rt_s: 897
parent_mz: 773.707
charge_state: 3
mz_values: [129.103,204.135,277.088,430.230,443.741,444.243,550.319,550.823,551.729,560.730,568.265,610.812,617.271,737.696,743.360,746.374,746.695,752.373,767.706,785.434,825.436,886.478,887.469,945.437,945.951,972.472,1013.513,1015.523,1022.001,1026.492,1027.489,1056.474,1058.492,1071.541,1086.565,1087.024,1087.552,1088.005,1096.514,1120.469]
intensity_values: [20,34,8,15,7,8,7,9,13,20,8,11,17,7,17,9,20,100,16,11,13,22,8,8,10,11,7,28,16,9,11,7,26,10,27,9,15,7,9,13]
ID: M(ox)EDVERETNLAETARQPEGK
Posterior probability: 0.90
Mods: oxidation on M1
Monoisotopic mass: 2318.0809 Da
Intensity explained: 67%
Bond coverage: 8 of 19
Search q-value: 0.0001
Precursor neutral mass: 2318.099 Da
Order taken from the database: M1-E2, D3-N9, A14-Q16, P17-E18, G19-K20
Fragment annotation:
m/z 204.135: y2
m/z 430.230: y4
m/z 785.434: y7
m/z 886.478: y8
m/z 443.741: y8²⁺
m/z 1015.523: y9
m/z 1086.565: y10
m/z 1022.001: y18²⁺
m/z 277.088: b2
m/z 1120.469: b9
m/z 560.730: b9²⁺
m/z 617.271: b10²⁺
m/z 945.437: b16²⁺
m/z 1058.492: b18²⁺
m/z 129.103: y1-H2O
m/z 1013.513: y18-NH3²⁺
m/z 551.729: b9-H2O²⁺
m/z 752.373: parent-CH4SO³⁺
m/z 767.706: parent-H2O³⁺
m/z 444.243: y8²⁺+i

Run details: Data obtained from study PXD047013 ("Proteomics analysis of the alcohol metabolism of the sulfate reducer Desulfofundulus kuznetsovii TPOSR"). Species of origin: Desulfofundulus sp. TPOSR. Sample conditions: strain: TPOSR (DSM 110707); genome: GCF_011393055.1; material: cells; treatment: lactate (20 mM) as electron donor; time: mid-exponential phase. The sample was digested using trypsin. Fragmentation: HCD; instrument: Orbitrap Exploris 480.